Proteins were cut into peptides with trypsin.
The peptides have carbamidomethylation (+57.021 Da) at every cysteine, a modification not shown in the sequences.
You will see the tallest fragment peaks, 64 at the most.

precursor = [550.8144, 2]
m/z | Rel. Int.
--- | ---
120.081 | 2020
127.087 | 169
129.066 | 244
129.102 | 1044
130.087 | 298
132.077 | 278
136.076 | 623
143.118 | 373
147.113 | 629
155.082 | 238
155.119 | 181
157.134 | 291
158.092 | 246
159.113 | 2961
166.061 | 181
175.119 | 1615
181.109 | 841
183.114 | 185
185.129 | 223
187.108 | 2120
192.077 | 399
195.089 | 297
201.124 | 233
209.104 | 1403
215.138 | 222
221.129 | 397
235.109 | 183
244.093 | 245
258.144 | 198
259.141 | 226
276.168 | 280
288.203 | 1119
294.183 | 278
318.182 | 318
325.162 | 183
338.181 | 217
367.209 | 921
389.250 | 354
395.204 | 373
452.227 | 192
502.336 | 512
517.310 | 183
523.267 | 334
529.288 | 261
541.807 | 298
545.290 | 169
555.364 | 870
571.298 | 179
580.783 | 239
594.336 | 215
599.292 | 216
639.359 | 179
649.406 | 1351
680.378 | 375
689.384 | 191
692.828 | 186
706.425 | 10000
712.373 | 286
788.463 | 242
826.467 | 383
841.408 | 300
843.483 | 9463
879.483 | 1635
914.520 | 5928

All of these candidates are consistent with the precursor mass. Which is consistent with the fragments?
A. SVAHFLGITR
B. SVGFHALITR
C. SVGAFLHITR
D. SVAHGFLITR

Answer: D, SVAHGFLITR. Count the b and y ions that match: 10 for A, 8 for B, 6 for C and 14 for D.

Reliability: 99%
What each peak is: y1 +R = 175.12; y2 +T = 276.17; y3 +I = 389.25; y4 +L = 502.34; y5 +F = 649.41; y6 +G = 706.43; y7 +H = 843.48; y8 +A = 914.52; b2 +SV = 187.11; b3 +A = 258.14; b4 +H = 395.20; b5 +G = 452.23; b6 +F = 599.29; b7 +L = 712.37; y1-NH3 = 158.09; y2-NH3 = 259.14; y7-NH3 = 826.47; a2 = 159.11; a4 = 367.21; a6 = 571.30; precursor-H2O++ = 541.81; internal AH-CO = 181.11; internal HG = 195.09; internal AH = 209.10; internal IT = 215.14; internal GFL = 318.18; immonium F = 120.08